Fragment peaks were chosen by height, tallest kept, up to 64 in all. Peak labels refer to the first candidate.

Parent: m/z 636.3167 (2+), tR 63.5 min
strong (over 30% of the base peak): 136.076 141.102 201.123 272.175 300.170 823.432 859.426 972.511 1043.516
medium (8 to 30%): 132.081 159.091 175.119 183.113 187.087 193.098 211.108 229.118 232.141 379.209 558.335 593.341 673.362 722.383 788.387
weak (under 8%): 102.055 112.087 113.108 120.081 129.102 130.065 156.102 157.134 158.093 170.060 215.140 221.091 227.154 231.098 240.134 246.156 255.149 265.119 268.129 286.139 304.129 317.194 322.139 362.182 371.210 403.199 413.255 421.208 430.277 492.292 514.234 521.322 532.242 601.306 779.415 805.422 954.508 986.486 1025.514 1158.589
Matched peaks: 175.119 y1; 232.141 y2; 379.209 y3; 492.292 y4; 593.341 y5; 722.383 y6; 823.432 y7; 986.486 y8; 1043.516 y9; 229.118 b2; 286.139 b3; 158.093 y1-NH3; 362.182 y3-NH3; 805.422 y7-H2O; 1025.514 y9-H2O; 211.108 b2-H2O; 268.129 b3-H2O; 532.242 b5-H2O; 102.055 a1; 201.123 a2; 304.129 internal GYT-H2O; 322.139 internal GYT; 421.208 internal VGYT; 112.087 imm(R-NH3); 120.081 imm(F); 136.076 imm(Y)
ID: EVGYTETIFGR 99%
Mods: none | Chemical formula: C57H86N14O19 | Calculated monoisotopic mass: 1270.6194 Da | Error: -0.4 ppm | Matched intensity: 40% | Backbone bonds with an ion: 9 of 10 | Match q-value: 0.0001 | Measured neutral mass: 1270.619 Da
Probable co-eluting peptide: IWIADDQLAAR/2 at m/z 636.34, with 246.156 y2; 300.170 b2; 317.194 y3; 413.255 b3; 430.277 y4; 558.335 y5; 673.362 y6; 788.387 y7; 859.426 y8; 972.511 y9; 1158.589 y10

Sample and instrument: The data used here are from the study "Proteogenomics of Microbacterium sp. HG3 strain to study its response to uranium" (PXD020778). Organism: Microbacterium sp. Experimental condition: strain: HG3. The protease here was trypsin. Run on Q Exactive HF.